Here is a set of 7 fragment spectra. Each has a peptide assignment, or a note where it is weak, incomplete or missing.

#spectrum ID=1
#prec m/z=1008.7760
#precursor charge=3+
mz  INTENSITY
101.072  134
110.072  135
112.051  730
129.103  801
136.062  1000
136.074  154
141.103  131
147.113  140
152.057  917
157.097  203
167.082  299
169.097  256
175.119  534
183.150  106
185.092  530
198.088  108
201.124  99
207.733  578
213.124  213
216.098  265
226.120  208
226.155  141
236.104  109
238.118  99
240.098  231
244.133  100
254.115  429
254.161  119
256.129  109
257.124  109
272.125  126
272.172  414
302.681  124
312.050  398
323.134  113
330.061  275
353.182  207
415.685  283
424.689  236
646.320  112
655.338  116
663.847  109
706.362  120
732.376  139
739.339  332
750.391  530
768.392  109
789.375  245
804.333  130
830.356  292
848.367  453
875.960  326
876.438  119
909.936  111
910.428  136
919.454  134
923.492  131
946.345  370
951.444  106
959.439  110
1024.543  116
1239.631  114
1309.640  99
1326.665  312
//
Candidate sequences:
- KPLAQQQETSQSPSSVAGGVPLS(+79.97)GT(+79.97)SS(+79.97)R (prob. 20%)
- KPLAQQQETSQSPSSVAGGVPLS(+79.97)GT(+79.97)S(+79.97)SR (prob. 20%)
- KPLAQQQETSQSPSSVAGGVPLS(+79.97)GTS(+79.97)S(+79.97)R (prob. 10%)
Measured neutral mass: 3023.306 Da
Labelled peaks, taking the likeliest candidate: 175.119: y1, 226.155: b2, 923.492: b8, 1024.543: b9, 1239.631: b11, 1326.665: b12, 946.345: y8-98, 1309.640: b12-17, 101.072: Imm-Q

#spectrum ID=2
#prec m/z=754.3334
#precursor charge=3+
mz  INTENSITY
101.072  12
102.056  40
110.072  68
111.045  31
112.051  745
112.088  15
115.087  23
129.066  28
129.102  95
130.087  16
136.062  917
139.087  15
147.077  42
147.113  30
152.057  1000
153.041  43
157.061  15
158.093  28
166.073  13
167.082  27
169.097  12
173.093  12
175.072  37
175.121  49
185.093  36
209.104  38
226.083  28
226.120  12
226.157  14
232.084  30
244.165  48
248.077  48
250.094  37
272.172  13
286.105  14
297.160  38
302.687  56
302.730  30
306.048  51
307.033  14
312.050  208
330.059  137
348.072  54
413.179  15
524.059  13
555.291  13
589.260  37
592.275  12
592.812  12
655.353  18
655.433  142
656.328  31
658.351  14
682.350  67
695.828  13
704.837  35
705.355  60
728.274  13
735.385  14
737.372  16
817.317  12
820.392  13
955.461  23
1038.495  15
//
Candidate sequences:
- SSEERPPTATTNATTM(+15.99)SAS(+79.97)PK with an M+1 precursor (prob. 55%)
- SSEERPPTATTNATTM(+15.99)S(+79.97)ASPK with an M+1 precursor (prob. 25%)
- SSEERPPTATTNATT(+79.97)M(+15.99)SASPK with an M+1 precursor (prob. 10%)
Measured neutral mass: 2259.978 Da (M+1 peak)
Labelled peaks, taking the likeliest candidate: 147.113: y1, 244.165: y2, 817.317: y7, 175.072: b2, 589.260: b5, 129.102: y1-18, 130.087: y1-17, 226.157: y2-18, 820.392: y8-98, 157.061: b2-18, 286.105: b3-18, 1038.495: b10-18, 147.077: a2, 102.056: Imm-E, 112.088: Imm-R-17

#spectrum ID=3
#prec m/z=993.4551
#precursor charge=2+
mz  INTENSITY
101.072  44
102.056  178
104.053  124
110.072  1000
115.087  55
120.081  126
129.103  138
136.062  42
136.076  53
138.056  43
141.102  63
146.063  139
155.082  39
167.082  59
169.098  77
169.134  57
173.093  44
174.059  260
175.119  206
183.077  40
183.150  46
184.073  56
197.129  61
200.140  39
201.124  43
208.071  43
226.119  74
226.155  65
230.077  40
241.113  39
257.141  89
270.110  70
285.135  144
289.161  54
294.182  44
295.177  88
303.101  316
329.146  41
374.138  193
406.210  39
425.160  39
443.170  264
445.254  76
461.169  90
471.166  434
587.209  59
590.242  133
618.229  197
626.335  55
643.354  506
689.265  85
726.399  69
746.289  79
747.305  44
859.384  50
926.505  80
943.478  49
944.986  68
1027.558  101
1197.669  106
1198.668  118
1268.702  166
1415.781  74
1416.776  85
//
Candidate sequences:
- DSMHFAGLTSLT(+79.97)PTGVNR with an M+2 precursor (prob. 70%)
- DSMHFAGLTS(+79.97)LTPTGVNR with an M+2 precursor (prob. 25%)
Measured neutral mass: 1984.896 Da (M+2 peak)
Labelled peaks, taking the likeliest candidate: 175.119: y1, 289.161: y2, 445.254: y4, 643.354: y6, 471.166: b4, 618.229: b5, 689.265: b6, 746.289: b7, 859.384: b8, 626.335: y6-17, 726.399: y7-98, 926.505: y9-98, 1027.558: y10-98, 1197.669: y12-98, 1268.702: y13-98, 1415.781: y14-98, 443.170: a4, 590.242: a5, 943.478: precursor-98^2, 201.124: internal SL, 257.141: internal HF-28, 285.135: internal HF, 104.053: Imm-M, 110.072: Imm-H, 120.081: Imm-F, 1198.668: y12-98 13C, 1416.776: y14-98 13C

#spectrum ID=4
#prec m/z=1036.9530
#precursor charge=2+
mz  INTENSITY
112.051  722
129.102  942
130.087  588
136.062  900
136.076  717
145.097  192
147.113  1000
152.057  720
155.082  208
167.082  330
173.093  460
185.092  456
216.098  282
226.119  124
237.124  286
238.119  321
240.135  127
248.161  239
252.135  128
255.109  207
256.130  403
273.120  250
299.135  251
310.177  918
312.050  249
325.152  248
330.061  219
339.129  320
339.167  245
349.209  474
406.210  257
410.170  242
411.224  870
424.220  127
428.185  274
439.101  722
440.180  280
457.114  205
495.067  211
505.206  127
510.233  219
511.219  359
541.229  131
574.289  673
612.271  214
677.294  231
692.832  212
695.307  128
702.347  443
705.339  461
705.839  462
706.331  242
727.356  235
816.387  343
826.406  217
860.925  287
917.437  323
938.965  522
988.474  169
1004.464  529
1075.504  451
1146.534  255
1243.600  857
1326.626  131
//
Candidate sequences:
- ATTNGTTT(+79.97)PAASTNGAYTYK with an M+2 precursor (prob. 65%)
- ATTN(+0.98)GT(+79.97)TTPAASTNGAYTYK with an M+1 precursor (prob. 20%)
- ATTNGT(+79.97)TTPAASTNGAYTYK with an M+2 precursor (prob. 10%)
Measured neutral mass: 2071.891 Da (M+2 peak)
Labelled peaks, taking the likeliest candidate: 147.113: y1, 310.177: y2, 411.224: y3, 574.289: y4, 702.347: y6, 816.387: y7, 917.437: y8, 1004.464: y9, 1075.504: y10, 1146.534: y11, 1243.600: y12, 173.093: b2, 129.102: y1-18, 130.087: y1-17, 1326.626: y13-98, 155.082: b2-18, 256.130: b3-18, 428.185: b5-17, 145.097: a2, 216.098: internal TN, 240.135: internal PAA, 255.109: internal TNG-18, 273.120: internal TNG, 136.076: Imm-Y

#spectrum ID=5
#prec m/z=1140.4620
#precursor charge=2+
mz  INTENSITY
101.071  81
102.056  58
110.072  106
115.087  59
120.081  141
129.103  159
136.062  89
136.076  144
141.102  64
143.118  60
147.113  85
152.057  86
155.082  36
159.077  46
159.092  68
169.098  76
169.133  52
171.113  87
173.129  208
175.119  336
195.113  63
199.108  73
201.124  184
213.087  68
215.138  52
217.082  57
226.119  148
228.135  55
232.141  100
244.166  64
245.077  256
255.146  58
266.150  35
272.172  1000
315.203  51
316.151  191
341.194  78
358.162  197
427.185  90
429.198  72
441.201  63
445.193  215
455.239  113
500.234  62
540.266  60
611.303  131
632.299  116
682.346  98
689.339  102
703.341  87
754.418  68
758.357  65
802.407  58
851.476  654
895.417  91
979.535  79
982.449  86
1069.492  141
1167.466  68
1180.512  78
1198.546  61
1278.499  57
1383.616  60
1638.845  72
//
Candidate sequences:
- TVDELAAWQSS(+79.97)HSSFNS(+79.97)PR with an M+1 precursor (prob. 35%)
- TVDELAAWQSSHS(+79.97)SFNS(+79.97)PR with an M+1 precursor (prob. 30%)
- TVDELAAWQS(+79.97)SHSSFNS(+79.97)PR with an M+1 precursor (prob. 30%)
Measured neutral mass: 2278.909 Da (M+1 peak)
Labelled peaks, taking the likeliest candidate: 175.119: y1, 272.172: y2, 201.124: b2, 316.151: b3, 445.193: b4, 255.146: y2-17, 341.194: y3-98, 455.239: y4-98, 689.339: y6-98, 1167.466: y10-98, 427.185: b4-18, 540.266: b5-18, 611.303: b6-18, 682.346: b7-18, 173.129: a2, 217.082: internal DE-28, 245.077: internal DE, 358.162: internal DEL, 429.198: internal DELA, 101.071: Imm-Q, 102.056: Imm-E, 110.072: Imm-H, 120.081: Imm-F, 159.092: Imm-W

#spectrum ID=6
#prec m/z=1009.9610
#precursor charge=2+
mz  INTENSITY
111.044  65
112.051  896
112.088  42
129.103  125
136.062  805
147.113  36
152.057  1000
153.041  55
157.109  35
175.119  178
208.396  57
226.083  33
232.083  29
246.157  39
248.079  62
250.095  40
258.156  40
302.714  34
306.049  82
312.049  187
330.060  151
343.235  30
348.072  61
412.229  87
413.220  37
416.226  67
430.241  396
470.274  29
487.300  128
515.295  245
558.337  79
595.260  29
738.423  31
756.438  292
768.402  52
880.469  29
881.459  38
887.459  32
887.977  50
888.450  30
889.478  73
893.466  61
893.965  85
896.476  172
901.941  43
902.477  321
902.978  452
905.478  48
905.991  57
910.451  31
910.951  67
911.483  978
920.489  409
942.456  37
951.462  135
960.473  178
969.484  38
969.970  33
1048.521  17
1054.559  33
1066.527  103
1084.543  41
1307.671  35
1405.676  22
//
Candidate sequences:
- RTSAVPSS(+79.97)TGAS(+79.97)PTKPSAR with an M+1 precursor (prob. 40%)
- RTSAVPS(+79.97)STGAS(+79.97)PTKPSAR with an M+1 precursor (prob. 40%)
- RTSAVPSSTGAS(+79.97)PT(+79.97)KPSAR with an M+1 precursor (prob. 5%)
Measured neutral mass: 2017.907 Da (M+1 peak)
Labelled peaks, taking the likeliest candidate: 175.119: y1, 246.157: y2, 430.241: y4, 558.337: y5, 756.438: y7, 258.156: b2, 416.226: b4, 515.295: b5, 157.109: y1-18, 412.229: y4-18, 738.423: y7-18, 1054.559: y11-98, 768.402: b8-98, 487.300: a5, 960.473: precursor-98^2, 112.088: Imm-R-17

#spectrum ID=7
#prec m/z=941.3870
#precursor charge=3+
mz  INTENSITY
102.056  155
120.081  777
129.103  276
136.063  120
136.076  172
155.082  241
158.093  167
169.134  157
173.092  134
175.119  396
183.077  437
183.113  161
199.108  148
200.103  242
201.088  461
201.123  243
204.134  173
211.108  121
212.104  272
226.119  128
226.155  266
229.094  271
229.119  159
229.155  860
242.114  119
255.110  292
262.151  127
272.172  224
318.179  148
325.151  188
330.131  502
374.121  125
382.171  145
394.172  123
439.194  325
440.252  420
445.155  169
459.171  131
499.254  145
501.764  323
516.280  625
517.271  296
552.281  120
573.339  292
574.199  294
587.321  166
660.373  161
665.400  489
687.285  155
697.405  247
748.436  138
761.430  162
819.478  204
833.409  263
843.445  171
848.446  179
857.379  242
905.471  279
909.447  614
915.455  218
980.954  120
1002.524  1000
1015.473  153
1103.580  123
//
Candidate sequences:
- AQN(+0.98)TGT(+79.97)ST(+79.97)GSFGSGSFATPGSTSPTLSR (prob. 15%)
- AQNTGTS(+79.97)TGSFGSGS(+79.97)FATPGSTSPTLSR with an M+1 precursor (prob. 5%)
- AQNT(+79.97)GTSTGSFGSGS(+79.97)FATPGSTSPTLSR with an M+1 precursor (prob. 5%)
- AQNTGT(+79.97)STGSFGSGS(+79.97)FATPGSTSPTLSR with an M+1 precursor (prob. 5%)
Measured neutral mass: 2821.139 Da
Labelled peaks, taking the likeliest candidate: 175.119: y1, 262.151: y2, 573.339: y5, 660.373: y6, 848.446: y8, 905.471: y9, 1002.524: y10, 501.764: y10^2, 1103.580: y11, 552.281: y11^2, 200.103: b2, 158.093: y1-17, 183.077: b2-17, 242.114: internal PGS, 120.081: Imm-F

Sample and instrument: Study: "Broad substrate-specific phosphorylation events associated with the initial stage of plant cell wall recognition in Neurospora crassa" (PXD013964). The sample was sourced from Neurospora crassa. enzyme=trypsin. Spectra from Q Exactive.